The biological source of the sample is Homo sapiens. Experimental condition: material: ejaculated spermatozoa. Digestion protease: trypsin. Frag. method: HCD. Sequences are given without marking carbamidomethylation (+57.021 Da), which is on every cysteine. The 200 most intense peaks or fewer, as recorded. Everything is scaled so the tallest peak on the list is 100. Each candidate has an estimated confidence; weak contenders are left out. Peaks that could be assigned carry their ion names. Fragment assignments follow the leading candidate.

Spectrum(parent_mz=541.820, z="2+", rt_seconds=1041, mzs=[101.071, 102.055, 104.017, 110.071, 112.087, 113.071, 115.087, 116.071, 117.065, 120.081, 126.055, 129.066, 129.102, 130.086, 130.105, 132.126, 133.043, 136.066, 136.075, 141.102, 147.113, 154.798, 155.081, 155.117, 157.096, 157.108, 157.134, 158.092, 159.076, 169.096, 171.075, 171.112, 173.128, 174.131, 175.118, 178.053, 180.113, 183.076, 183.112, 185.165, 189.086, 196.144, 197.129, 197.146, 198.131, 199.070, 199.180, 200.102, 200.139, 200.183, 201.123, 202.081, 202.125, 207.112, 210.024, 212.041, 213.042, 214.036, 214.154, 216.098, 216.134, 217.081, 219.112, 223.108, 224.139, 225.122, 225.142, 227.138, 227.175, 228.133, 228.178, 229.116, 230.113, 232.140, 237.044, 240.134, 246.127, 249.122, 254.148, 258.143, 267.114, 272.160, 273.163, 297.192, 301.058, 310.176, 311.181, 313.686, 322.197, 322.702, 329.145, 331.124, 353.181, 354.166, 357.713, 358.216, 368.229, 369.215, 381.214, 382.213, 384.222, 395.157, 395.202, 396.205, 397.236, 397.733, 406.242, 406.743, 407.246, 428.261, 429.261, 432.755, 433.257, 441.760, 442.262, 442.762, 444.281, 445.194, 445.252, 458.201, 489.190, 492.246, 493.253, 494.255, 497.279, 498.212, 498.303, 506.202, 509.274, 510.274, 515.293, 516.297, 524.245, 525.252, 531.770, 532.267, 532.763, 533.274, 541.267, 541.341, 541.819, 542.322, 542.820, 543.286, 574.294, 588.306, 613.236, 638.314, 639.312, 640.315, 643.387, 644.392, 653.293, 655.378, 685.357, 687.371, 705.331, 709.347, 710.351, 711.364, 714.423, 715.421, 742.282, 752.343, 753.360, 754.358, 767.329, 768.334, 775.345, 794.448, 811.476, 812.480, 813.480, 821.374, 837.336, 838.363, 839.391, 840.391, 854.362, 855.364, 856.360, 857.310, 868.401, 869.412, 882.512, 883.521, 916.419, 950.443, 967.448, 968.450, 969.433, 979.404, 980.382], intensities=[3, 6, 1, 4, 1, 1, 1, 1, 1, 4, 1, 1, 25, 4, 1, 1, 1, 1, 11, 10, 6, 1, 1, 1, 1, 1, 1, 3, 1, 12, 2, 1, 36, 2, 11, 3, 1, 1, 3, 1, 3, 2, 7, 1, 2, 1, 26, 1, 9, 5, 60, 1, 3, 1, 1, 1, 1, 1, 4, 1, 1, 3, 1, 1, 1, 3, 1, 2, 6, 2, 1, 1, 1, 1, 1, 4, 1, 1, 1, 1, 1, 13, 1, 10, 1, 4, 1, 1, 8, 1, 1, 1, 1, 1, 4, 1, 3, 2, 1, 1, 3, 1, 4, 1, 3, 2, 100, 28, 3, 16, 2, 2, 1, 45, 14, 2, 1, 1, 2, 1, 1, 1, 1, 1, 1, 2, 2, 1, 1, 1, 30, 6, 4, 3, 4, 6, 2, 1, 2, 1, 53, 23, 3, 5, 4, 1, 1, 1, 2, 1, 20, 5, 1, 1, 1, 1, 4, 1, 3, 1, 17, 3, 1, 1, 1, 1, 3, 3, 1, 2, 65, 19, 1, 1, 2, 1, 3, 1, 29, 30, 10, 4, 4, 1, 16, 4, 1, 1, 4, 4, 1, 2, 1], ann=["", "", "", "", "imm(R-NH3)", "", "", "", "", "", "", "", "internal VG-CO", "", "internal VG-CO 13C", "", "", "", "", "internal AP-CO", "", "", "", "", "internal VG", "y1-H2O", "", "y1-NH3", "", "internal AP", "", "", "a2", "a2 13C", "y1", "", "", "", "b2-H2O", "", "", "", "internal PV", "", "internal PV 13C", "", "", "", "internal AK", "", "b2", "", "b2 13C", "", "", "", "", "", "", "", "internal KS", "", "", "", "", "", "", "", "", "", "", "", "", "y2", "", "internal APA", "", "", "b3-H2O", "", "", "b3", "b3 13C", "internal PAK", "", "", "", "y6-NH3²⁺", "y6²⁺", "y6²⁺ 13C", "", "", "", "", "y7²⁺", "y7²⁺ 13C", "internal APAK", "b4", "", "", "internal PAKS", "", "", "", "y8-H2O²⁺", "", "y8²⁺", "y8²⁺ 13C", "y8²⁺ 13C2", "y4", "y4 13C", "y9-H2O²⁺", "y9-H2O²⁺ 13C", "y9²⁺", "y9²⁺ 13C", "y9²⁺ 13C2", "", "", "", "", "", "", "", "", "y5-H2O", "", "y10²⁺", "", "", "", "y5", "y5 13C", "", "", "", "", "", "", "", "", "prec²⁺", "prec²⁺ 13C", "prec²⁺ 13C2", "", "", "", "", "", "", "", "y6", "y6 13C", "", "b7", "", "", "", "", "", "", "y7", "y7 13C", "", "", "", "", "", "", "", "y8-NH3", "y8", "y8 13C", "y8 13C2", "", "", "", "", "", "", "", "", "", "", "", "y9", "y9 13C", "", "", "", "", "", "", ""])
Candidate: SLAPAKSPVGR
Assignment confidence: 99%
Modified residues: none; Elemental formula: C47H83N15O14; Theoretical neutral mass: 1081.6244 Da; Intensity explained: 69%; Bonds covered: 9 of 10; Protein: Protein SPATA31F1 (SPATA31F1, Q6ZU69); Residues: 1253-1263; Organism: Homo sapiens; Observed mass: 1081.625 Da; Order not shown by the fragments: P8-V9